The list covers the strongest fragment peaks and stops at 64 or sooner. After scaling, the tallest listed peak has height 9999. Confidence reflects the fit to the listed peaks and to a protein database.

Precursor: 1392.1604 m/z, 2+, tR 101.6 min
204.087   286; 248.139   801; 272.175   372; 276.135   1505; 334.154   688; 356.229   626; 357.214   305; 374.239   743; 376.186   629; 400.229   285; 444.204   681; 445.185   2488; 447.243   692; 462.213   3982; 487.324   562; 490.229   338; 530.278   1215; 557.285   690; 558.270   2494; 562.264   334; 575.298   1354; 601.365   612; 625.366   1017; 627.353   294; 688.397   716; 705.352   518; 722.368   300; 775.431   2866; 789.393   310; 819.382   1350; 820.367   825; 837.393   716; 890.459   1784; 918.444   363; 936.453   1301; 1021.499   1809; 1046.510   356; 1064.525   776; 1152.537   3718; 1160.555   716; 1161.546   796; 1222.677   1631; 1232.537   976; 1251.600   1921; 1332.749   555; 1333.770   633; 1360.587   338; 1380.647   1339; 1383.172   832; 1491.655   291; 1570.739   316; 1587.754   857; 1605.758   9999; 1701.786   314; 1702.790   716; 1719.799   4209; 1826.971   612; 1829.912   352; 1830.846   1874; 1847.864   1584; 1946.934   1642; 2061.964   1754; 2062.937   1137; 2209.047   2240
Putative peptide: QFWIFDVQNPQEVMMN(deam)SSNIQVK
Posterior probability: 99%
Precursor error: -1.2 ppm
Share of listed intensity explained: 86%
Bonds covered: 18 of 22
Protein's organism: Homo sapiens
Precursor neutral mass: 2782.306 Da
Residues whose order the peaks leave open: Q1-F2, P10-Q11, Q21-K23
Peak labels:
204.087   286 [?]; 248.139   801 [a2+]; 272.175   372 [?]; 276.135   1505 [b2+]; 334.154   688 [internal FW]; 356.229   626 [y3-H2O+]; 357.214   305 [y3-NH3+]; 374.239   743 [y3+]; 376.186   629 [internal IFD]; 400.229   285 [?]; 444.204   681 [b3-H2O+]; 445.185   2488 [b3-NH3+]; 447.243   692 [internal FWI]; 462.213   3982 [b3+]; 487.324   562 [y4+]; 490.229   338 [internal FDVQ]; 530.278   1215 [?]; 557.285   690 [b4-H2O+]; 558.270   2494 [b4-NH3+]; 562.264   334 [internal WIFD]; 575.298   1354 [b4+]; 601.365   612 [y5+]; 625.366   1017 [?]; 627.353   294 [?]; 688.397   716 [y6+]; 705.352   518 [?]; 722.368   300 [b5+]; 775.431   2866 [y7+]; 789.393   310 [?]; 819.382   1350 [b6-H2O+]; 820.367   825 [b6-NH3+]; 837.393   716 [b6+]; 890.459   1784 [y8+]; 918.444   363 [b7-H2O+]; 936.453   1301 [b7+]; 1021.499   1809 [y9+]; 1046.510   356 [b8-H2O+]; 1064.525   776 [b8+]; 1152.537   3718 [y10+]; 1160.555   716 [b9-H2O+]; 1161.546   796 [y20++]; 1222.677   1631 [?]; 1232.537   976 [?]; 1251.600   1921 [y11+]; 1332.749   555 [?]; 1333.770   633 [?]; 1360.587   338 [?]; 1380.647   1339 [y12+]; 1383.172   832 [p-H2O++]; 1491.655   291 [?]; 1570.739   316 [?]; 1587.754   857 [y14-H2O+]; 1605.758   9999 [y14+]; 1701.786   314 [y15-H2O+]; 1702.790   716 [y15-NH3+]; 1719.799   4209 [y15+]; 1826.971   612 [?]; 1829.912   352 [?]; 1830.846   1874 [y16-NH3+]; 1847.864   1584 [y16+]; 1946.934   1642 [y17+]; 2061.964   1754 [y18+]; 2062.937   1137 [?]; 2209.047   2240 [y19+]

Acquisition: The origin of the sample is Homo sapiens. The proteins underwent trypsin digestion. Fragmentation mode: HCD.